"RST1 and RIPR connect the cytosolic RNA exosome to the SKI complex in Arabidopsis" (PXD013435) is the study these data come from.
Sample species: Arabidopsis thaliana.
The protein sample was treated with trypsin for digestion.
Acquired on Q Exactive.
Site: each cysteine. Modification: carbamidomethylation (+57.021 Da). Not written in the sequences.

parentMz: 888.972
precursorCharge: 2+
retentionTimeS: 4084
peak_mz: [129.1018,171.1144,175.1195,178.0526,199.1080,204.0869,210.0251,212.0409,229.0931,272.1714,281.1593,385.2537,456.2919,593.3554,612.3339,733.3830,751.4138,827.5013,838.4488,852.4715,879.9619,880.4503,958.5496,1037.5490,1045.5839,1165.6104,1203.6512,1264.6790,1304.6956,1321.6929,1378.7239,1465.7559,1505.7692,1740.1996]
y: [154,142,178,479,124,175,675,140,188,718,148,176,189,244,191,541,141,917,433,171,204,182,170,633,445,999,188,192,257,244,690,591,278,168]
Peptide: TPISGGVQNATSAHALPR (confident)
Elemental formula: C75H125N25O25; Calculated mass: 1775.9278 Da; Explained intensity: 64%
Annotated peaks:
171.1144	a_2+
175.1195	y_1+
199.1080	b_2+
272.1714	y_2+
385.2537	y_3+
456.2919	y_4+
593.3554	y_5+
612.3339	b_7+
733.3830	y_15++
751.4138	y_7+
838.4488	y_17++
852.4715	y_8+
879.9619	precursor-H2O++
880.4503	precursor-NH3++
1037.5490	y_10+
1165.6104	y_11+
1264.6790	y_12+
1321.6929	y_13+
1378.7239	y_14+
1465.7559	y_15+
1505.7692	b_16+